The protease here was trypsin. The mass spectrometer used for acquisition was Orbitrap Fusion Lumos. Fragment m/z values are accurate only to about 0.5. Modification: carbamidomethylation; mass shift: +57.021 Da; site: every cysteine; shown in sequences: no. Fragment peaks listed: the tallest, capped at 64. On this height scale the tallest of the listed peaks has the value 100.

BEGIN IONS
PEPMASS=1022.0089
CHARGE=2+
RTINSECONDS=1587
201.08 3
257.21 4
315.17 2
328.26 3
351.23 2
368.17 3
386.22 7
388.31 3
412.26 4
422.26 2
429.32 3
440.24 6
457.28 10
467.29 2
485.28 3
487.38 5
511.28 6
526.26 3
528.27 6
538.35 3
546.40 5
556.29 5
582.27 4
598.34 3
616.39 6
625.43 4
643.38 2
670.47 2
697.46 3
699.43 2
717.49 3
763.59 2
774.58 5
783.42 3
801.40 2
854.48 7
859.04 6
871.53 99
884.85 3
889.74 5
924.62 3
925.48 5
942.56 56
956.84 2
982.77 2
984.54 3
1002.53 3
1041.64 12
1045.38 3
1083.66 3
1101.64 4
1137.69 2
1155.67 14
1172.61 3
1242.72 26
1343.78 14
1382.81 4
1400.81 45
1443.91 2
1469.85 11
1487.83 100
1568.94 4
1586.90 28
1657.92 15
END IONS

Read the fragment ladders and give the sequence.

Precursor: m/z 1022.0089; charge: 2+; neutral mass: 2042.003 Da.

y series read C-terminus first; origin at water plus a proton (19.018):
y(n) 388.31: +369.29 = a stretch of undetermined residues
y(n) 487.38: +99.07 = V
y(n) 616.39: +129.01 = E
y(n) 717.49: +101.10 = T
y(n) 774.58: +57.09 = G
y(n) 871.53: +96.95 = P
y(n) 942.56: +71.03 = A
y(n) 1041.64: +99.08 = V
y(n) 1155.67: +114.03 = N
y(n) 1242.72: +87.05 = S
y(n) 1343.78: +101.06 = T
y(n) 1400.81: +57.03 = G
y(n) 1487.83: +87.02 = S
y(n) 1586.90: +99.07 = V
y(n) 1657.92: +71.02 = A
How far from the last y ion to MH+? 385.09 = a stretch of undetermined residues

b ions in order from the N-terminus, measured from a proton (1.007):
b2 201.08: +200.07 = maybe A + E, or L/I + S, or T + V; order not shown
b4 386.22: +185.14 = maybe A + N, or G + K/Q; order not shown
b5 457.28: +71.06 = A
b6 556.29: +99.01 = V
b7 643.38: +87.09 = S
b9 801.40: +158.02 = maybe A + S, or G + T; order not shown
b11 1002.53: +201.13 = maybe N + S; order not shown
b12 1101.64: +99.11 = V
b13 1172.61: +70.97 = A

Sequence with mass gaps: {200.07}{185.14}AVSGTSNVAPGTEV{369.29}.

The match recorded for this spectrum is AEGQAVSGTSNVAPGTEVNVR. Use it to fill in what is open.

200.07 = AE (calculated 200.080)
185.14 = GQ (calculated 185.080)
369.29 = NVR (calculated 369.212)
Its calculated mass is 2042.003 Da, and the precursor gives 2042.003.

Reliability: secure
Assigned peaks: 388.31: y3 | 487.38: y4 | 616.39: y5 | 717.49: y6 | 774.58: y7 | 871.53: y8 | 942.56: y9 | 1041.64: y10 | 1155.67: y11 | 1242.72: y12 | 1343.78: y13 | 1400.81: y14 | 1487.83: y15 | 1586.90: y16 | 1657.92: y17 | 201.08: b2 | 386.22: b4 | 457.28: b5 | 556.29: b6 | 643.38: b7 | 801.40: b9 | 1002.53: b11 | 1101.64: b12 | 1172.61: b13 | 257.21: y2-NH3 | 598.34: y5-H2O | 699.43: y6-H2O | 854.48: y8-NH3 | 924.62: y9-H2O | 925.48: y9-NH3 | 1137.69: y11-H2O | 1382.81: y14-H2O | 1469.85: y15-H2O | 1568.94: y16-H2O | 368.17: b4-H2O | 440.24: b5-NH3 | 538.35: b6-H2O | 625.43: b7-H2O | 783.42: b9-H2O | 984.54: b11-H2O | 1083.66: b12-H2O | 429.32: a5 | 528.27: a6